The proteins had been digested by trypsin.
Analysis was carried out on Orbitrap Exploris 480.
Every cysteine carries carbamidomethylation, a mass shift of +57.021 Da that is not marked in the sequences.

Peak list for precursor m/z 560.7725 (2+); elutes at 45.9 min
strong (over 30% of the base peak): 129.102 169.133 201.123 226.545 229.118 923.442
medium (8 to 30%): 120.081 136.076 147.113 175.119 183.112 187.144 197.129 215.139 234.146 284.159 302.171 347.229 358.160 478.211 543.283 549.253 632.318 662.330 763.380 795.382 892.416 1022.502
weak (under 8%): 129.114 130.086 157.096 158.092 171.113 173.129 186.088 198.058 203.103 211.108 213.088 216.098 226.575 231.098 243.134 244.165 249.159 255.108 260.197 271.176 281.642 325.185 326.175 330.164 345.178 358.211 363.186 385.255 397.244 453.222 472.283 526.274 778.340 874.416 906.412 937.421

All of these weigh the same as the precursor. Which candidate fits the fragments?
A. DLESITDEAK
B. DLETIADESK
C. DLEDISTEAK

B, which is DLETIADESK.

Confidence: 0.99
Interpreted peaks: [(129.102, "y1-H2O"), (130.086, "y1-NH3"), (147.113, "y1"), (201.123, "a2"), (211.108, "b2-H2O"), (229.118, "b2"), (234.146, "y2"), (330.164, "a3"), (345.178, "y3-H2O"), (358.160, "b3"), (363.186, "y3"), (478.211, "y4"), (549.253, "y5"), (662.330, "y6"), (763.380, "y7"), (874.416, "y8-H2O"), (892.416, "y8")]